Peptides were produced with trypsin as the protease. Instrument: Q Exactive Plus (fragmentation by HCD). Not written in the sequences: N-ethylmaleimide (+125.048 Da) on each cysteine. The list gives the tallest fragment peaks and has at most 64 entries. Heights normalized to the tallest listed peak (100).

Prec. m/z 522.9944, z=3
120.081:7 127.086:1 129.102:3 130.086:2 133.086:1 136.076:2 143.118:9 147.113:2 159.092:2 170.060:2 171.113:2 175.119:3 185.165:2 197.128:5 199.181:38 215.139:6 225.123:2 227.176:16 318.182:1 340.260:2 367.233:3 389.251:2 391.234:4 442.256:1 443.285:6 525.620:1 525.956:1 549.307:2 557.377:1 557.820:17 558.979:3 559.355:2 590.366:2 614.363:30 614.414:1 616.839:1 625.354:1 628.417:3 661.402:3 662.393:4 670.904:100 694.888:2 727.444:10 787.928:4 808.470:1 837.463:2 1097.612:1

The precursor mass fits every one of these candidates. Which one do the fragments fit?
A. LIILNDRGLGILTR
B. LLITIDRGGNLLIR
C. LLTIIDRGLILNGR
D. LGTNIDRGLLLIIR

Candidate A, LIILNDRGLGILTR. For the b and y ions, the match counts are 10 for A, 7 for B, 4 for C and 3 for D.

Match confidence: near certain
Peaks accounted for: 143.118 = int. GL-CO, 171.113 = int. GL, 175.119 = y(1), 197.128 = int. LT-H2O, 199.181 = a(2), 215.139 = int. LT, 227.176 = b(2), 340.260 = b(3), 389.251 = y(3), 443.285 = y(8)++, 549.307 = y(10)-NH3++, 557.820 = y(10)++, 559.355 = y(5), 614.363 = y(11)++, 662.393 = y(12)-NH3++, 670.904 = y(12)++, 727.444 = y(13)++, 1097.612 = y(10)-NH3